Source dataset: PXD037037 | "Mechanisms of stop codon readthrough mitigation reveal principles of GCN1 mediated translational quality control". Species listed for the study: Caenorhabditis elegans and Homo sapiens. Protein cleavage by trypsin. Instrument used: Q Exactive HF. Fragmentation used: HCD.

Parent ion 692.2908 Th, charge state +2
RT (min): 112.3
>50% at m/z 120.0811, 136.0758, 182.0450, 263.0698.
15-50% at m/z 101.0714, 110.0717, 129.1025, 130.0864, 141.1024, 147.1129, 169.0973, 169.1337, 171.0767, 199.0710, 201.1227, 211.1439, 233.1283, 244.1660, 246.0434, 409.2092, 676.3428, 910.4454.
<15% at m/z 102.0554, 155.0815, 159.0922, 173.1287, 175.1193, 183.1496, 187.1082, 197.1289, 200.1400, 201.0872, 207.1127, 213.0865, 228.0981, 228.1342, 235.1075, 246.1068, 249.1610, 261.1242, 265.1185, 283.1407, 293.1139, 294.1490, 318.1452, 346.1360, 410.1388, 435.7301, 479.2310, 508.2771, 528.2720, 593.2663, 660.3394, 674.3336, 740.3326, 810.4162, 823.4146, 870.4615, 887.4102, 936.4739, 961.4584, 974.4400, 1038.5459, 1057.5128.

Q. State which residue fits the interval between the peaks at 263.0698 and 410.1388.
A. The gap amounts to 147.0690; the matching residue is phenylalanine (F) at residue mass 147.0684.

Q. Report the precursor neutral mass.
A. In daltons, 1382.567, from (m/z − 1.00728) × 2.

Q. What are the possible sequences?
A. DM[Oxidation]FSFFNNAM[Oxidation]K
How sure: confident

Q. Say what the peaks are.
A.
b2	263.0698
F immonium	120.0811
y1-H2O	129.1025
y1	147.1129
y1-NH3	130.0864
b2-CH4SO	199.0710
y8-CH4SO	910.4454
y6-CH4SO	676.3428
y2	294.1490
y9-CH4SO	1057.5128
y6	740.3326
y8	974.4400
y7-CH4SO	823.4146
y4	479.2310
b3	410.1388
y5	593.2663
y7	887.4102

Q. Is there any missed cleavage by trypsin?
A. No, none.

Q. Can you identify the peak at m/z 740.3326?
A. It is y6 at m/z 740.3326: the last 6 residues (FNNAMK), charge 1+.

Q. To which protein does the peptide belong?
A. glucuronosyltransferase (ugt-29, H2L0C9, Caenorhabditis elegans), residues 111 to 121.

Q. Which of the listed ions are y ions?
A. y1, y2, y4, y5, y6, y7 and y8.